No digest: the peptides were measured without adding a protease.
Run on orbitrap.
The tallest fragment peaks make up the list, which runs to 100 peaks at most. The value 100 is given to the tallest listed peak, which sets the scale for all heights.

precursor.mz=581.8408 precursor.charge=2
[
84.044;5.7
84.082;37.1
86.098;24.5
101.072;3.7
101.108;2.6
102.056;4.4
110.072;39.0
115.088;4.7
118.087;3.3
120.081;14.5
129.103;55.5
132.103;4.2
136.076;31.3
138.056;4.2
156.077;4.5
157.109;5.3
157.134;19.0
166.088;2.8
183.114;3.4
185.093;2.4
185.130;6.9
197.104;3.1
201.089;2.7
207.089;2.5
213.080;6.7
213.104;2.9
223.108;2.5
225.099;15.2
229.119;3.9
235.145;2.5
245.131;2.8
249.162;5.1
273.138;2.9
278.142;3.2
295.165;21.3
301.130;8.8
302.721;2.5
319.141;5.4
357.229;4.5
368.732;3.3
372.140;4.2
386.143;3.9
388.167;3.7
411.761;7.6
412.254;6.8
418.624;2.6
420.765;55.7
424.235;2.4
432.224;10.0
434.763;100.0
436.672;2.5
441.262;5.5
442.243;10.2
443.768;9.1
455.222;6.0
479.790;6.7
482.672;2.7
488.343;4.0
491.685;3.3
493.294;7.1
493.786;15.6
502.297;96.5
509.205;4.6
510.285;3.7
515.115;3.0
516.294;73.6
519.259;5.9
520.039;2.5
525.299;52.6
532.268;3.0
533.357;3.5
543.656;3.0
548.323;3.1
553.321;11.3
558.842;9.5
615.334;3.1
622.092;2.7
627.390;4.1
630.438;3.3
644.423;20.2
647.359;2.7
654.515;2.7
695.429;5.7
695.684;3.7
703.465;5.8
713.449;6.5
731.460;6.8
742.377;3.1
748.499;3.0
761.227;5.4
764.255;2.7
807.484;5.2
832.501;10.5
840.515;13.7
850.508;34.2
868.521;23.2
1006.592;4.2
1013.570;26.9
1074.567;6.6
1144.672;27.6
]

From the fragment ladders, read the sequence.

The precursor's neutral mass is 1161.667 Da, given m/z 581.8408 and charge 2+.

y series, reading in from the C-terminus, initial value water plus a proton (19.018):
y1 132.103: +113.085 = L/I
y2 295.165: +163.062 = Y
y3 432.224: +137.059 = H
y4 519.259: +87.035 = S
y5 647.359: +128.100 = K
y ion 1006.592: +359.233 = an unread stretch
From the last y ion up to MH+: 156.08 = R

In the b series, reading runs from the N-terminus and begins at a proton (1.007):
b ion 644.423: +643.416 = an unread stretch
b ion 731.460: +87.037 = S
b ion 868.521: +137.061 = H
The gap from the last b ion to the whole peptide (MH+, less water) is 276.14, which corresponds to perhaps L/I + Y (order unknown)

Combined: R<gap 359.233>KSHYL. These steps give only the mass of each gap. L stands for leucine or isoleucine, which have the same mass.

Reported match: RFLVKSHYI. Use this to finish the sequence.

FLV accounts for the 359.233 gap (calc. 359.221).
Total: 1161.666 Da calculated, 1161.667 Da from the precursor.

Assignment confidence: 99%
Peaks accounted for: 434.763: b7(2+); 516.294: b8(2+); 110.072: Imm-H; 84.082: Imm-K-NH3; 850.508: b7-H2O; 136.076: Imm-Y; 1013.570: b8-H2O; 86.098: Imm-L/I; 868.521: b7; 295.165: y2; 644.423: b5; 120.081: Imm-F; 432.224: y3; 731.460: b6; 713.449: b6-H2O; 519.259: y4; 703.465: a6; 357.229: b6-H2O(2+); 1006.592: y8; 132.103: y1; 627.390: b5-NH3; 388.167: SHY internal; 647.359: y5; 101.108: Imm-K